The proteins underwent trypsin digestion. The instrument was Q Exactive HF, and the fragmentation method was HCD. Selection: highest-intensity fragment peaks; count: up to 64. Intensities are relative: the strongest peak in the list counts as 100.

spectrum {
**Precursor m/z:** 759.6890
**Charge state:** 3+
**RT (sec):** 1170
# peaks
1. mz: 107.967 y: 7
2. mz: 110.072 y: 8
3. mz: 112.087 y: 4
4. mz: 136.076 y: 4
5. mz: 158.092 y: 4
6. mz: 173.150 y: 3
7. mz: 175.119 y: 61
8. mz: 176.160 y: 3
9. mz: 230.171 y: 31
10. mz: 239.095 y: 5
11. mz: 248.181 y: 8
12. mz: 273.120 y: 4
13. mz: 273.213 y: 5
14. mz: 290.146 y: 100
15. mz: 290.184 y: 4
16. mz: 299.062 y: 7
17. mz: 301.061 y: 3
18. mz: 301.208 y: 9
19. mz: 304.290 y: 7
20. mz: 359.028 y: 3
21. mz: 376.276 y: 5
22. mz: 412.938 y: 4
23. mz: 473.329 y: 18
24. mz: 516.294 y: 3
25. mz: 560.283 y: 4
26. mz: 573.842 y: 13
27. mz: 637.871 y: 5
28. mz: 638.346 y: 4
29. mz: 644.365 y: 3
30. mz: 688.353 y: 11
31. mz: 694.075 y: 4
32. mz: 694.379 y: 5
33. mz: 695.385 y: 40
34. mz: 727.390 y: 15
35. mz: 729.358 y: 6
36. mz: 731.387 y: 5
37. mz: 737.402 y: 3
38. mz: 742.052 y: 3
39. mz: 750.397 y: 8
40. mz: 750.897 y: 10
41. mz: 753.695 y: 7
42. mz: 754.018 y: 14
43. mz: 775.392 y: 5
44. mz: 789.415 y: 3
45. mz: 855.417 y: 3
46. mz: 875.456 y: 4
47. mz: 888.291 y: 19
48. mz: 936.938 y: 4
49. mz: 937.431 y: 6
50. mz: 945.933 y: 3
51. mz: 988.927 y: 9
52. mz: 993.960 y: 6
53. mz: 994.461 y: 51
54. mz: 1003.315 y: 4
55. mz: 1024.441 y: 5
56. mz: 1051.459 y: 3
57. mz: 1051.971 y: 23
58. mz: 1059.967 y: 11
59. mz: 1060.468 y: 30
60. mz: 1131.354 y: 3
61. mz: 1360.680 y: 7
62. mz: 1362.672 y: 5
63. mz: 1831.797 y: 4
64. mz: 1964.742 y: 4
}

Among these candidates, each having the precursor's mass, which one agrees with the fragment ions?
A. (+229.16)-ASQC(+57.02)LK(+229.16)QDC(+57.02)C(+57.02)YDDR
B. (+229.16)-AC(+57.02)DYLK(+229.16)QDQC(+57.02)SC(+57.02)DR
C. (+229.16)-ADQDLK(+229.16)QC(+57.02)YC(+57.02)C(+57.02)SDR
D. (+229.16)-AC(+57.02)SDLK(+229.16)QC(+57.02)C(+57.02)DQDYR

A ((+229.16)-ASQC(+57.02)LK(+229.16)QDC(+57.02)C(+57.02)YDDR).

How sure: 99%
Annotated peaks:
* 175.119 = y1
* 290.146 = y2
* 888.291 = y6
* 1003.315 = y7
* 988.927 = y13^2
* 301.208 = b1
* 516.294 = b3
* 789.415 = b5
* 573.842 = b6^2
* 637.871 = b7^2
* 695.385 = b8^2
* 775.392 = b9^2
* 855.417 = b10^2
* 936.938 = b11^2
* 994.461 = b12^2
* 1051.971 = b13^2
* 158.092 = y1-NH3
* 273.120 = y2-NH3
* 273.213 = a1
* 753.695 = p-H2O^3
* 754.018 = p-NH3^3
* 112.087 = Imm-R-NH3
* 136.076 = Imm-Y
* 230.171 = whole tag